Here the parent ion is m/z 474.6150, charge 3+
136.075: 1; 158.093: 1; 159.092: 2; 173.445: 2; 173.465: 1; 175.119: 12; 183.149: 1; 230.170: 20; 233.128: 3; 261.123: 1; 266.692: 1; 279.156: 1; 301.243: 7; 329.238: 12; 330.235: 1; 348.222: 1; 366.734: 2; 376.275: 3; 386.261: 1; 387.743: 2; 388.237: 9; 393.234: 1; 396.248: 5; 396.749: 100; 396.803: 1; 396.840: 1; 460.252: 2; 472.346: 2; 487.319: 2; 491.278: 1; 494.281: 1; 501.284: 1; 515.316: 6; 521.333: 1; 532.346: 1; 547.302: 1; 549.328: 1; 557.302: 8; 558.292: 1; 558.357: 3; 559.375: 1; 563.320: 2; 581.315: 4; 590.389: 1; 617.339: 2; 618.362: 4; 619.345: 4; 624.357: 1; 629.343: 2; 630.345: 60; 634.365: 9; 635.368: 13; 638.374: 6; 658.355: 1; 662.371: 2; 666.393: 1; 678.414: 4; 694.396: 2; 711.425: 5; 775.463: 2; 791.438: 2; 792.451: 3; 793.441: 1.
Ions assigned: 175.119 [y1]; 266.692 [y2²⁺]; 348.222 [y3²⁺]; 396.749 [y4²⁺]; 547.302 [y6²⁺]; 329.238 [b1]; 515.316 [b2]; 630.345 [b3]; 624.357 [b6²⁺]; 158.093 [y1-NH3]; 678.414 [y3-NH3]; 775.463 [y4-NH3]; 388.237 [y4-NH3²⁺]; 301.243 [a1]; 487.319 [a2]; 233.128 [int PY-CO]; 261.123 [int PY]; 136.075 [Y immonium]; 159.092 [W immonium]; 230.170 [intact tag]
Likeliest peptide: [TMT6plex]-VWDPYK[TMT6plex]R [99%]
Elemental formula: C62[13C]8H106N14[15N]2O15
Calculated monoisotopic mass: 1420.8233 Da
Share of listed intensity explained: 69%
Backbone bonds with an ion: 6 of 6
Protein: Protein CHAPERONE-LIKE PROTEIN OF POR1, chloroplastic (CPP1, Q9FN50)
Residues: 66-72
Order not fixed by the main ion series: none

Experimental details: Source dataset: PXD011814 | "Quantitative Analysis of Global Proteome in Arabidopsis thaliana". The sample is from Arabidopsis thaliana. Conditions of this sample: material: seedling. The protein sample was treated with trypsin for digestion. How were the spectra acquired? On Q Exactive, using HCD.